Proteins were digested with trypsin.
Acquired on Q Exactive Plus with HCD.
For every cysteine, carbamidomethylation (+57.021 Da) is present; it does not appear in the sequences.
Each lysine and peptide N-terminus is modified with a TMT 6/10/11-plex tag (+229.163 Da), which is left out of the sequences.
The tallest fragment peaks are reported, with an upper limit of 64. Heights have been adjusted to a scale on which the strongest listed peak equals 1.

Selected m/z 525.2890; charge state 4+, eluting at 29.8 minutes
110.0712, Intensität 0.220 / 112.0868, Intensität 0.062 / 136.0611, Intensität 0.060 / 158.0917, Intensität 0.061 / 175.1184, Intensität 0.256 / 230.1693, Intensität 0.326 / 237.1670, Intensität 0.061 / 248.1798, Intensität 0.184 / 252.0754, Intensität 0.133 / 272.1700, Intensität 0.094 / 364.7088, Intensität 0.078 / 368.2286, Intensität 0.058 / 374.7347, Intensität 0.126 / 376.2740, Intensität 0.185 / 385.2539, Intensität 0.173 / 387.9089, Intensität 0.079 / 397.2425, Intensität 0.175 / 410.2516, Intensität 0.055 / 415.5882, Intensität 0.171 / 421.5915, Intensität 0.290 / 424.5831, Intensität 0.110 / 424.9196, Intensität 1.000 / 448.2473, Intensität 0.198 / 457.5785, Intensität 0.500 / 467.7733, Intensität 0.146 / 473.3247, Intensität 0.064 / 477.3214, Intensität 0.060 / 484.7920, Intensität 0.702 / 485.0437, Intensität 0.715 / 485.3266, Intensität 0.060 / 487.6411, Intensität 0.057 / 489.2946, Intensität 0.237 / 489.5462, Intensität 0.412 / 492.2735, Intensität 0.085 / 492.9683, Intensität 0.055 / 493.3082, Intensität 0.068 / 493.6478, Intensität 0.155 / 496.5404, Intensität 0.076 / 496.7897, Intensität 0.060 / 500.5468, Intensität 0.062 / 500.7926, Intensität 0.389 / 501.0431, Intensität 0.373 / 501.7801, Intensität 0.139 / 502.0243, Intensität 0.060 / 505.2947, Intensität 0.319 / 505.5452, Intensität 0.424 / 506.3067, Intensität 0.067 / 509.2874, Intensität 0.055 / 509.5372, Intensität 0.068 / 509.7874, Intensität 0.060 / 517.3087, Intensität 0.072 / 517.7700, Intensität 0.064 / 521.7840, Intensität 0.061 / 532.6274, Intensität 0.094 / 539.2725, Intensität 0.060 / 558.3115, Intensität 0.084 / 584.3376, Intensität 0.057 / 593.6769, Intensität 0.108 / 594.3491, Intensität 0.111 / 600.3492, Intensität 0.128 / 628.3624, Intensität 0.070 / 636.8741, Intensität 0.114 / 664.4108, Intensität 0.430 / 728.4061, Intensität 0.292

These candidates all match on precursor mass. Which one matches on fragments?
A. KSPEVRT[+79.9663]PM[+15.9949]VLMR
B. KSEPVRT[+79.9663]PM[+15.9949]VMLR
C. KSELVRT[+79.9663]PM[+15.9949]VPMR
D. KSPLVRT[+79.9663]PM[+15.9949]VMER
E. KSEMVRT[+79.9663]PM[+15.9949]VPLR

Option: E; peptide: KSEMVRT[+79.9663]PM[+15.9949]VPLR. Series b and y, matched ions: 1 for A, 1 for B, 1 for C, 1 for D and 8 for E.

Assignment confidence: strong
Runners-up: KS[+79.9663]EMVRTPM[+15.9949]VPLR, very weak
Identified fragments (best match): {"y_1": 175.1184, "y_3": 385.2539, "y_6": 728.4061, "y_6++": 364.7088, "b_4++": 467.7733, "b_5++": 517.3087, "b_6+++": 397.2425, "b_7+++": 457.5785, "y_1-NH3": 158.0917, "y_3-NH3": 368.2286, "y_6-CH4SO": 664.4108, "b_7-H3PO4++": 636.8741, "precursor-H3PO4++++": 500.7926, "precursor-CH4SO++++": 509.2874, "immonium R-NH3": 112.0868, "tag ion": 230.1693, "precursor-H3PO4++++ M+1": 501.0431, "precursor-CH4SO++++ M+1": 509.5372, "precursor-CH4SO++++ M+2": 509.7874}